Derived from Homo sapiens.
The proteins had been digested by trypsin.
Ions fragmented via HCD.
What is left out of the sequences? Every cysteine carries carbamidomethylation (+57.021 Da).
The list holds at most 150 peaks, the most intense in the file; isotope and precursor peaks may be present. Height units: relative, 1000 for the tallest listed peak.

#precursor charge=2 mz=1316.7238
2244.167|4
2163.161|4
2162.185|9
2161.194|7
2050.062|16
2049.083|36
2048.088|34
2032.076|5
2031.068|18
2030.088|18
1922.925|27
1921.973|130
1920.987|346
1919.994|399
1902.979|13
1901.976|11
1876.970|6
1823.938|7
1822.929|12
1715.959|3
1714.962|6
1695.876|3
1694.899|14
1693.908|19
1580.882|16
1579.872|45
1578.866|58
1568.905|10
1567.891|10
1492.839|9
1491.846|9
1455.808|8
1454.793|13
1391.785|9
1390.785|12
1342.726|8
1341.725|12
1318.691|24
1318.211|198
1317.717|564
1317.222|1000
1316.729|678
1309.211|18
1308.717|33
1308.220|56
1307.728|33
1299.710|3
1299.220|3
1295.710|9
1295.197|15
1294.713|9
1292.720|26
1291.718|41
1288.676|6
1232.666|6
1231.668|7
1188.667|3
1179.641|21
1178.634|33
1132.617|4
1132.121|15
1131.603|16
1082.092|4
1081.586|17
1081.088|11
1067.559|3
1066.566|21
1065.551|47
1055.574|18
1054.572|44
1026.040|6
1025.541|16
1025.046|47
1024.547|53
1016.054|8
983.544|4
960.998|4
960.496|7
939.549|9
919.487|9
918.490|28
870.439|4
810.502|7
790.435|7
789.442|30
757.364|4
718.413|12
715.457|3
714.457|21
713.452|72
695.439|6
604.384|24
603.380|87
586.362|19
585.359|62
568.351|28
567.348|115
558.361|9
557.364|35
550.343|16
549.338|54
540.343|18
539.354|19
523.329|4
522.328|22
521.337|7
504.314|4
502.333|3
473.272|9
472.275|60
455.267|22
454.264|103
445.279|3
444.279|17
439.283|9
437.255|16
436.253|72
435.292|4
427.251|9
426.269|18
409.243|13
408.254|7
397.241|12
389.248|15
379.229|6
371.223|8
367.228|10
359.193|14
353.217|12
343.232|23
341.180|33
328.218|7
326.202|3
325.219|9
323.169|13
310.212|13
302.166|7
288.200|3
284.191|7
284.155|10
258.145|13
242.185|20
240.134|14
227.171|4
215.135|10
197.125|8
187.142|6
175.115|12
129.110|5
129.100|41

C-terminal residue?
Arginine (R)

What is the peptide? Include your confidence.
{"LGSLTLKPEDSTVLLFEADTITLR": "99%"}

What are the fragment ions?
1317.222 -> precursor++ 13C, 1316.729 -> precursor++, 1317.717 -> precursor++ 13C2, 1919.994 -> y17, 1920.987 -> y17 13C, 1318.211 -> precursor++ 13C3, 567.348 -> b6-H2O, 454.264 -> b5-H2O, 603.380 -> y5, 713.452 -> b7, 585.359 -> b6, 472.275 -> b5, 1578.866 -> y14, 1308.220 -> precursor-H2O++ 13C, 1024.547 -> y18++, 1025.046 -> y18++ 13C, 1065.551 -> y9, 1579.872 -> y14 13C, 1054.572 -> b10, 1291.718 -> y11, 2049.083 -> y18 13C, 557.364 -> a6, 2048.088 -> y18, 1178.634 -> y10, 1307.728 -> precursor-H2O++, 1308.717 -> precursor-H2O++ 13C2, 789.442 -> y7, 918.490 -> y8, 568.351 -> b6-H2O 13C, 1292.720 -> y11 13C, 604.384 -> y5 13C, 343.232 -> a4, 455.267 -> b5-H2O 13C, 1179.641 -> y10 13C, 714.457 -> b7 13C, 242.185 -> internal LK, 586.362 -> b6 13C, 1693.908 -> y15, 2030.088 -> b19, 1309.211 -> precursor-H2O++ 13C3, 1055.574 -> b10 13C, 444.279 -> a5, 1081.586 -> y19++ 13C, 1025.541 -> y18++ 13C2, 1131.603 -> y20++, 1580.882 -> y14 13C2, 389.248 -> y3, 359.193 -> internal GSLT, 240.134 -> b3-H2O, 1694.899 -> y15 13C, 1454.793 -> b14, 1902.979 -> y17-H2O 13C, 258.145 -> b3, 718.413 -> y6, 1341.725 -> b13, 1390.785 -> y12, 353.217 -> b4-H2O, 175.115 -> y1, 1822.929 -> y16, 1901.976 -> y17-H2O, 1081.088 -> y19++, 1568.905 -> b15 13C, 1567.891 -> b15, 919.487 -> y8 13C, 1492.839 -> y13 13C, 2162.185 -> y19 13C, 1491.846 -> y13, 1391.785 -> y12 13C, 939.549 -> b9, 371.223 -> b4, 1455.808 -> b14 13C, 1342.726 -> b13 13C, 2161.194 -> y19, 810.502 -> b8, 960.496 -> y17++, 1231.668 -> y22++, 1823.938 -> y16 13C, 695.439 -> b7-H2O, 1026.040 -> y18++ 13C3, 1714.962 -> b16, 960.998 -> y17++ 13C, 2244.167 -> b21, 1082.092 -> y19++ 13C2, 715.457 -> b7 13C2, 288.200 -> y2, 445.279 -> a5 13C, 502.333 -> y4, 1715.959 -> b16 13C

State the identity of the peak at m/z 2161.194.
You are looking at y19 at m/z 2161.194, which corresponds to the last 19 residues (LKPEDSTVLLFEADTITLR), charge 1+.